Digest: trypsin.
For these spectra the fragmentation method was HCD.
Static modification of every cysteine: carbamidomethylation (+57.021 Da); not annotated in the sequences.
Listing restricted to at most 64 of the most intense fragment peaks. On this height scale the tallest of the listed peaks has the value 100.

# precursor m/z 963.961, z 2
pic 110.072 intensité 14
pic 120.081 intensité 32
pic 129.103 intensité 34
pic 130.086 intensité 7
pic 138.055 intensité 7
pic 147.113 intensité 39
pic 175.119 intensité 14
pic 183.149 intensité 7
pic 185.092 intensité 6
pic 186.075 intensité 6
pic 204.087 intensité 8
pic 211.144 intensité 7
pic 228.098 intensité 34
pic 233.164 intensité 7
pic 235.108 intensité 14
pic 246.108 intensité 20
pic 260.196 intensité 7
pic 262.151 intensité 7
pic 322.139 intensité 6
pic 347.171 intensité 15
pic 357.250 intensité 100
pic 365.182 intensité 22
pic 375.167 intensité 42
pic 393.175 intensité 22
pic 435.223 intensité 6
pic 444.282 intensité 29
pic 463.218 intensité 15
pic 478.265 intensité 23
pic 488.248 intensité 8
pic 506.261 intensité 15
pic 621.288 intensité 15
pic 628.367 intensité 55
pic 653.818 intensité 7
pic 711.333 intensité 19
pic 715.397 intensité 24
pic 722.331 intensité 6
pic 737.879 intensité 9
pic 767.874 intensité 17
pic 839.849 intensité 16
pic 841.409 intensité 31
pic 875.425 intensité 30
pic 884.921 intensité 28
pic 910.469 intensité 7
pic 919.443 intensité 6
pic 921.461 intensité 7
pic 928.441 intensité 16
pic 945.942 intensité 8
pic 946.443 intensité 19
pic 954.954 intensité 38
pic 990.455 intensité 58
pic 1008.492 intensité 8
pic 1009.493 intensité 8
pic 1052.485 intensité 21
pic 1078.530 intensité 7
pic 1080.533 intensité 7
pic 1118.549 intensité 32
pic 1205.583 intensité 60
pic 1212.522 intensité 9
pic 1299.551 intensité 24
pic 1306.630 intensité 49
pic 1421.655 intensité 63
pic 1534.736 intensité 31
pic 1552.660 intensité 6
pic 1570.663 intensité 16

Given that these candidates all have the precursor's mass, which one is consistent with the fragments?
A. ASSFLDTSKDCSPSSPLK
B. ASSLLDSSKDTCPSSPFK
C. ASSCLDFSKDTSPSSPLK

A, namely ASSFLDTSKDCSPSSPLK. Totals of matched b and y ions: 28 for A, 6 for B and 13 for C.

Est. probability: 0.99
Ions assigned:
m/z 147.113: y1
m/z 260.196: y2
m/z 357.250: y3
m/z 444.282: y4
m/z 628.367: y6
m/z 715.397: y7
m/z 875.425: y8
m/z 990.455: y9
m/z 1118.549: y10
m/z 1205.583: y11
m/z 1306.630: y12
m/z 653.818: y12²⁺
m/z 1421.655: y13
m/z 711.333: y13²⁺
m/z 1534.736: y14
m/z 767.874: y14²⁺
m/z 841.409: y15²⁺
m/z 884.921: y16²⁺
m/z 928.441: y17²⁺
m/z 246.108: b3
m/z 393.175: b4
m/z 506.261: b5
m/z 621.288: b6
m/z 722.331: b7
m/z 1052.485: b10
m/z 1212.522: b11
m/z 1299.551: b12
m/z 1570.663: b15
m/z 129.103: y1-H2O
m/z 130.086: y1-NH3
m/z 228.098: b3-H2O
m/z 375.167: b4-H2O
m/z 488.248: b5-H2O
m/z 919.443: b9-H2O
m/z 1552.660: b15-H2O
m/z 365.182: a4
m/z 478.265: a5
m/z 954.954: parent-H2O²⁺
m/z 183.149: PL-CO internal
m/z 185.092: SP internal
m/z 211.144: PL internal
m/z 235.108: SF internal
m/z 322.139: SSF internal
m/z 435.223: SSFL internal
m/z 463.218: SFLD internal
m/z 120.081: imm. F